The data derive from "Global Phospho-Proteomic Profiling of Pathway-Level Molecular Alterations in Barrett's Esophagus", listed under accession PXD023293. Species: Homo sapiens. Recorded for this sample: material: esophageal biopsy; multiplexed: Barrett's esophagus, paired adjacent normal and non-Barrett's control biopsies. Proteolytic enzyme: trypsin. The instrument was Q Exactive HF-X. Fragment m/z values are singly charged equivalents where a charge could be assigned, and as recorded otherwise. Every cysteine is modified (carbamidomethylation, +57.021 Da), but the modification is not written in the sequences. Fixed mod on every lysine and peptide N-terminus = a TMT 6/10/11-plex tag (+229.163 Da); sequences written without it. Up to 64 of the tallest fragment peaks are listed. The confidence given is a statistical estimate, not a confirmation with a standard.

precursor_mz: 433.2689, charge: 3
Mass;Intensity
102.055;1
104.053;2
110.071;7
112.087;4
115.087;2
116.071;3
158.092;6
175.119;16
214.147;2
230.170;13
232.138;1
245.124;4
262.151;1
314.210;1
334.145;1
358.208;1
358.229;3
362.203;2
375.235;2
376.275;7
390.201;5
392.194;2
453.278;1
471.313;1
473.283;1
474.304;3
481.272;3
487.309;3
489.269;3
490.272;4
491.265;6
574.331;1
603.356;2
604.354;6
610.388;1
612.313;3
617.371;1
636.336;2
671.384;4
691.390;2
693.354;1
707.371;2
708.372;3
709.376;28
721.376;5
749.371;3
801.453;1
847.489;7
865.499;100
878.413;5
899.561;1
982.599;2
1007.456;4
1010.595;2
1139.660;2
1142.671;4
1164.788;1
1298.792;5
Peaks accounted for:
112.087 → immonium R-NH3
158.092 → y1-NH3+
175.119 → y1+
230.170 → whole tag
314.210 → b3++
358.229 → b1+
471.313 → b2+
473.283 → y4+
574.331 → y5+
610.388 → b3-NH3+
671.384 → y6+
982.599 → a7+
1010.595 → b7+
Putative peptide: QLRPTGQLR 99%
PTMs: only the fixed ones
Molecular formula: C53[13C]4H101N18[15N]O15
Theoretical neutral mass: 1296.7829 Da
Error: +1.5 ppm
Explained intensity: 18%
Bond coverage: 7 of 8
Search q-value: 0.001
Protein: SH3 and PX domain-containing protein 2A (SH3PXD2A, Q5TCZ1)
Location: 781-789
Organism: Homo sapiens
Measured neutral mass: 1296.785 Da
Order not fixed by the main ion series: G6-Q7